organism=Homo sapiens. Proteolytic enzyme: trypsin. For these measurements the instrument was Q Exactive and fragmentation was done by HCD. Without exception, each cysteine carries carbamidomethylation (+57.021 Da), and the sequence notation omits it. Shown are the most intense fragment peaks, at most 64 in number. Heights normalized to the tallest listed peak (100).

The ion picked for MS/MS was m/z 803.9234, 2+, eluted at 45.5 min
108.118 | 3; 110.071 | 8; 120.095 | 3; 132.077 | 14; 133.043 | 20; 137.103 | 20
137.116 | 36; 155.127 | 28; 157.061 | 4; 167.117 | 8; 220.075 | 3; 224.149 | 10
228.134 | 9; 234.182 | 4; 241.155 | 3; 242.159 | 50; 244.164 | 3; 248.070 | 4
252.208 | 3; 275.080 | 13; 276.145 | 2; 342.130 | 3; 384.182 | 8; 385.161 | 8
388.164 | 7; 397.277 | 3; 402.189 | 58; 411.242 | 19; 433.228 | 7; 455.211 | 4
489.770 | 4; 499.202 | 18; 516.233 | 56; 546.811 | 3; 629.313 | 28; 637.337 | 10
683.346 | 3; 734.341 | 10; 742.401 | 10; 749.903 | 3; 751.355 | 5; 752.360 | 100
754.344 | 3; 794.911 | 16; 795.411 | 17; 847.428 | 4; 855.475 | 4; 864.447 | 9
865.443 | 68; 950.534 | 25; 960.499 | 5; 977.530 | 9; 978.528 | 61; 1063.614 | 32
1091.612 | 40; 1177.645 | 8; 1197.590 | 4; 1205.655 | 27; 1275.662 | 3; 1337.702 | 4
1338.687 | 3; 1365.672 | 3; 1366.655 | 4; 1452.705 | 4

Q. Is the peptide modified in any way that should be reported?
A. Yes; a heavy SILAC label on R1 and a heavy SILAC label on K13.

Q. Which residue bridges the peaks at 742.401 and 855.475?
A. The difference is 113.074, which corresponds to leucine or isoleucine (L/I), residue mass 113.084.

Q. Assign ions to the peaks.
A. 155.127 y1+ +K[Label:13C(6)15N(2)] | 242.159 y2+ +S | 402.189 y3+ +C | 516.233 y4+ +N | 629.313 y5+ +I | 742.401 y6+ +I | 855.475 y7+ +I | 411.242 b3+ +R[Label:13C(6)15N(4)]IM | 637.337 b5+ +PE | 752.360 b6+ +D | 865.443 b7+ +I | 433.228 b7++ | 978.528 b8+ +I | 489.770 b8++ | 1091.612 b9+ +I | 1205.655 b10+ +N | 1365.672 b11+ +C | 683.346 b11++ | 1452.705 b12+ +S | 137.116 y1-H2O+ | 224.149 y2-H2O+ | 384.182 y3-H2O+ | 385.161 y3-NH3+ | 499.202 y4-NH3+ | 734.341 b6-H2O+ | 847.428 b7-H2O+ | 252.208 a2+ | 950.534 a8+ | 1063.614 a9+ | 794.911 parent-H2O++ | 795.411 parent-NH3++ | 220.075 internal-CS-CO | 228.134 internal-IN | 248.070 internal-CS | 275.080 internal-NC | 342.130 internal-PED | 388.164 internal-INC | 455.211 internal-PEDI | 133.043 imm. C(cam)

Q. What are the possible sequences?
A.
1. R[Label:13C(6)15N(4)]IMPEDIIINCSK[Label:13C(6)15N(2)], very high

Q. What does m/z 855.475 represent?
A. You are looking at y7+ at m/z 855.475, which corresponds to the last 7 residues (IIINCSK), charge 1+.

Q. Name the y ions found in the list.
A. y1, y2, y3, y4, y5, y6 and y7.

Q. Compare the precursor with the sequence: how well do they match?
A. Compared with the calculated m/z (803.9242), the error amounts to -0.9 ppm.

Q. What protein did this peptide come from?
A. DNA topoisomerase 1 (TOP1, P11387), residues 376 to 388.